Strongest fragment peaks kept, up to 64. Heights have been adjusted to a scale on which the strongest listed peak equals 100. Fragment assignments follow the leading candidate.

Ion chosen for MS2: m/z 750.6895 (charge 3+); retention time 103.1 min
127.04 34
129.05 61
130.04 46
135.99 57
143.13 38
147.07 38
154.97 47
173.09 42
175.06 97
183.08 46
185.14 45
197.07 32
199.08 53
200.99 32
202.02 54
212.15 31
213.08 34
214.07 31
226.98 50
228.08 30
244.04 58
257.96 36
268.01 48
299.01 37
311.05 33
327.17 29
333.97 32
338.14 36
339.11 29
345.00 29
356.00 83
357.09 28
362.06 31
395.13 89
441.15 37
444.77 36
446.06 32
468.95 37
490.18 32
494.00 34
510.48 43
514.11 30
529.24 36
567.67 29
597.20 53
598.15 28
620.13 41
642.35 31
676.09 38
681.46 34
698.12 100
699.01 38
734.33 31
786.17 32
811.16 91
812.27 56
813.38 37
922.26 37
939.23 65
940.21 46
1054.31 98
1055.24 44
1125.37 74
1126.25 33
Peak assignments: 175.06 = y1, 395.13 = y3, 597.20 = y5, 698.12 = y6, 811.16 = y7, 939.23 = y8, 202.02 = b2, 1125.37 = b11, 135.99 = Imm-Y, 699.01 = y6 M+1, 812.27 = y7 M+1, 940.21 = y8 M+1, 1126.25 = b11 M+1
Proposed peptide: SNTSPEELGPLANQLTSDYGR isolated at M+1 (85%)
Mods: none; Elemental formula: C94H149N27O37; Measured neutral mass: 2249.047 Da (M+1 peak); Order not fixed by the main ion series: S1-N2, T3-L11, A12-N13, S17-D18, Y19-G20

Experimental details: The sample was taken from Homo sapiens. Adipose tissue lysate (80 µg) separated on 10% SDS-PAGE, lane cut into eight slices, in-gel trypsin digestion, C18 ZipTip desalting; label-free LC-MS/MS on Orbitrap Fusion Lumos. Conditions of this sample: run type: fraction series; material: subcutaneous adipose tissue; fraction: gel slice 1. Peptides were produced with trypsin as the protease. The peptides were measured on Orbitrap Fusion Lumos. Expect fragment mass errors of up to 0.5 m/z.